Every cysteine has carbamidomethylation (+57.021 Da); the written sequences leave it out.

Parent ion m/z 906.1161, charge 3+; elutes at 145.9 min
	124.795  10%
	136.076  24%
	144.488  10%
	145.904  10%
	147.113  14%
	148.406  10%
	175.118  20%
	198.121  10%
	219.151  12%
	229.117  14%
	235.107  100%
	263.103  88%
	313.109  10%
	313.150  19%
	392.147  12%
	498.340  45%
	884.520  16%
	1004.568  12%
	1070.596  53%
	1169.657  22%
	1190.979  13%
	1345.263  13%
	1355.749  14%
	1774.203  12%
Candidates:
  DFVEAPSQMLENWVWEKEPLLR (0.90)
Modified residues: none
Chemical formula: C125H186N30O36S
Theoretical neutral mass: 2715.3367 Da
Explained intensity: 70%
Bond coverage: 7 of 21
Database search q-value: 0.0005
Protein match: Thimet oligopeptidase (THOP1, A0ABI7YAK7)
Residues: 498-519
Neutral mass: 2715.326 Da
Order taken from the database: D1-F2, V3-N12, E16-E18, P19-L21
Ion assignments: y1 = 175.118; y4 = 498.340; y7 = 884.520; y8 = 1070.596; y9 = 1169.657; y10 = 1355.749; b2 = 263.103; a2 = 235.107; int VE = 229.117; int PSQ = 313.150

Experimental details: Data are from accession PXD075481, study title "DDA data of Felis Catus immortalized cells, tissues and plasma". Taxonomy: Felis catus. Protein cleavage by trypsin. Instrument = Q Exactive HF; fragmentation = HCD.